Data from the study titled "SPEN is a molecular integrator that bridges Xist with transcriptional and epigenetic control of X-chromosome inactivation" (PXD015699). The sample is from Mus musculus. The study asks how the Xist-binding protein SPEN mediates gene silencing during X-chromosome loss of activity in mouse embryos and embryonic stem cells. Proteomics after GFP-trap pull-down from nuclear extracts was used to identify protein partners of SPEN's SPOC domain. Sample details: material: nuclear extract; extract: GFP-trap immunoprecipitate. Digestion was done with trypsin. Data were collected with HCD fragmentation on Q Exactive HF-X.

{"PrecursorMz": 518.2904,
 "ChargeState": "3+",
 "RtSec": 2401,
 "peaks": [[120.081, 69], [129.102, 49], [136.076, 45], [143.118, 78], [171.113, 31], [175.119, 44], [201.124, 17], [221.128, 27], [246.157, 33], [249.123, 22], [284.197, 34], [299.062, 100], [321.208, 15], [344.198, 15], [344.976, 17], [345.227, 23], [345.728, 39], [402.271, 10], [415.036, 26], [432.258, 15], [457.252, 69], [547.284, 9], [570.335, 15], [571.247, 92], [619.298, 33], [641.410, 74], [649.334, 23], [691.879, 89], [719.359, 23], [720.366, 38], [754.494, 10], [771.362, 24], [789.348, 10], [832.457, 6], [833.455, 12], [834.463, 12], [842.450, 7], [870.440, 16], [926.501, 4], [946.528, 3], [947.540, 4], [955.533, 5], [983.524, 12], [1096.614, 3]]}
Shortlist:
1. GIAADRTNALLPANR (confidence 0.90)
Formula: C65H113N23O21
Calculated monoisotopic mass: 1551.8481 Da
Mass error: +0.8 ppm
Matched intensity: 28%
From protein: RNA polymerase II-associated protein 3 (Rpap3, Q9D706)
Protein positions: 310-324
Organism: Mus musculus
Residues the ladder does not order: G1-I2, A3-A9, P12-N14
Assigned peaks: 691.88 (y13^2), 143.12 (a2), 457.25 (y4), 175.12 (y1), 171.11 (b2), 870.44 (b9), 570.34 (y5), 983.52 (b10), 842.45 (a9), 955.53 (a10), 1096.61 (b11)